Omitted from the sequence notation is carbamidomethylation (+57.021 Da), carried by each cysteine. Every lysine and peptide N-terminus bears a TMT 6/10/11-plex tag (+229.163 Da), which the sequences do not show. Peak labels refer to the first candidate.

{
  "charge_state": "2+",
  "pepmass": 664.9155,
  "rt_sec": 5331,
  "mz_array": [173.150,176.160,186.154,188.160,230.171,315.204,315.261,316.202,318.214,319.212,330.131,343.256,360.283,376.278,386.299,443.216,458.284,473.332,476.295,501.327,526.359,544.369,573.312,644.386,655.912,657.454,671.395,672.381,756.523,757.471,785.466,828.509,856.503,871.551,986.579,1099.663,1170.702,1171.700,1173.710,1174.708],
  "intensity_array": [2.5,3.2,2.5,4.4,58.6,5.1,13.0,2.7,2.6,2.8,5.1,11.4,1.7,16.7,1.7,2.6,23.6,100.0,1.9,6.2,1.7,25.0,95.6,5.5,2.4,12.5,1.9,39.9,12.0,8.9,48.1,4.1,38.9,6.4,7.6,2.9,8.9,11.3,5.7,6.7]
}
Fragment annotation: intact tag (230.171) | a1 (315.261) | internal DDV (330.131) | b1 (343.256) | y1 (376.278) | internal DDVL (443.216) | b2 (458.284) | y2 (473.332) | y3-H2O (526.359) | y3 (544.369) | b3 (573.312) | a4 (644.386) | parent-H2O++ (655.912) | y4 (657.454) | b4 (672.381) | y5 (756.523) | a5 (757.471) | b5 (785.466) | a6 (828.509) | b6 (856.503) | y6 (871.551) | y7 (986.579)
Interpretation: IDDVLAPK [firm]
Calculated mass: 1327.8117 Da; Precursor error: +3.6 ppm; Share of listed intensity explained: 88%; Protein: Ribonuclease Y (rny, Q24W62); Organism: Desulfitobacterium hafniense; Stretches of unproven order: none

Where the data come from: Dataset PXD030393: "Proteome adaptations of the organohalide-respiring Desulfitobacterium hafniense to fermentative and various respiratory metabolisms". Material from Desulfitobacterium hafniense DCB-2 was analysed. The sample: strain: DCB-2; material: cells; extract: OFF-Gel peptide fraction; fraction: 01. The enzyme used for digestion was trypsin. Instrument: Orbitrap Fusion Lumos (fragmentation by HCD).